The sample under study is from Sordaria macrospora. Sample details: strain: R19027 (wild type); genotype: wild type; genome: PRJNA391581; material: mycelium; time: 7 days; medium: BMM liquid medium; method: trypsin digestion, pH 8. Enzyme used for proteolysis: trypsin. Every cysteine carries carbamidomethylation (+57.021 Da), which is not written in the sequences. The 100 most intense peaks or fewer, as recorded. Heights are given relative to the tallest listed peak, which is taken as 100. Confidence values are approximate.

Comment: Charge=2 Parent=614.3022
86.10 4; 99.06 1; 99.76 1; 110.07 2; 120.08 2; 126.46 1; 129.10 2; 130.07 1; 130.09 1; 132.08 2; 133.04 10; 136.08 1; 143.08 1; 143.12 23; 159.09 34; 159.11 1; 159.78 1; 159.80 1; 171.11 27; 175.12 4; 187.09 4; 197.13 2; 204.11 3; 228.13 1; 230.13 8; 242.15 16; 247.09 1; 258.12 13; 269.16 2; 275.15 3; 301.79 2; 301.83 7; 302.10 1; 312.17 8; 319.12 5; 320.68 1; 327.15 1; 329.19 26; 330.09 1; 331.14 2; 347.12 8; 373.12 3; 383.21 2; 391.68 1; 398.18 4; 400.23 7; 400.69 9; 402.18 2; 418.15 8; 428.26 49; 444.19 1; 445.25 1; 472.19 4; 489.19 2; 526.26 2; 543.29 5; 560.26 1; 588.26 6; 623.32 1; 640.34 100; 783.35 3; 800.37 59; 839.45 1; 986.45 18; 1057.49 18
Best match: AVAWCPDVPGR, probability 99%
Modifications: only the fixed ones | Explained intensity: 87% | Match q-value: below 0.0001 | Protein: Probable cytosolic iron-sulfur protein assembly protein 1 (CIA1, A0A8S8ZK67) | Protein positions: 225-235 | Organism: Sordaria macrospora | Observed mass: 1226.590 Da
Interpreted peaks: 640.34 -> y6, 800.37 -> y7, 428.26 -> y4, 159.09 -> imm. W, 171.11 -> b2, 329.19 -> y3, 143.12 -> a2, 986.45 -> y8, 1057.49 -> y9, 242.15 -> b3, 258.12 -> int(AW), 133.04 -> imm. C(cam), 400.69 -> y7++, 230.13 -> int(AW-CO), 347.12 -> int(WC), 418.15 -> int(AWC), 312.17 -> y3-NH3, 588.26 -> b5, 319.12 -> int(WC-CO), 543.29 -> y5, 175.12 -> y1, 472.19 -> int(CPDV), 783.35 -> y7-NH3, 373.12 -> int(CPD), 197.13 -> int(VP), 526.26 -> y5-NH3, 391.68 -> y7-H2O++, 623.32 -> y6-NH3, 560.26 -> a5, 320.68 -> y6++